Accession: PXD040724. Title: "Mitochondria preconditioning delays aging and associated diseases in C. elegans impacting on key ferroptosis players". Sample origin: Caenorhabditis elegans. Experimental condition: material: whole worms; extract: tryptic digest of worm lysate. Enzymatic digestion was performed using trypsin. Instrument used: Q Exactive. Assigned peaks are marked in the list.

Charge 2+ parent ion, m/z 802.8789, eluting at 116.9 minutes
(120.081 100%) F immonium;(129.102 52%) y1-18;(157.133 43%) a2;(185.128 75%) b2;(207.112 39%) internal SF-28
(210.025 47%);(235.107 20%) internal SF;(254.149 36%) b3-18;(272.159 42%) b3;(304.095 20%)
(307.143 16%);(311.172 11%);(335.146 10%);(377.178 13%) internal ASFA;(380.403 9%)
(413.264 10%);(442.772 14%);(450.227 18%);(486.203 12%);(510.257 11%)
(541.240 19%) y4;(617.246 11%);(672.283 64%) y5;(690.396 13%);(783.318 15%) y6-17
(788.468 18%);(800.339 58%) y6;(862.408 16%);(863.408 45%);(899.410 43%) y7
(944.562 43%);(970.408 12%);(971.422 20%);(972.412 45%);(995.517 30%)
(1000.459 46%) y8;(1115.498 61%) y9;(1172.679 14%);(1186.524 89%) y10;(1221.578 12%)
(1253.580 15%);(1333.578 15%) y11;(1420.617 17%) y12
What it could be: {"IASFADTVQMC[Carbamidomethyl]FSK": 0.99}
Molecular formula: C70H109N17O22S2; Theoretical neutral mass: 1603.7375 Da; Precursor error: +3.6 ppm; Bond coverage: 9 of 13; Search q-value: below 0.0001; Residues whose order the peaks leave open: I1-A2, C11-K14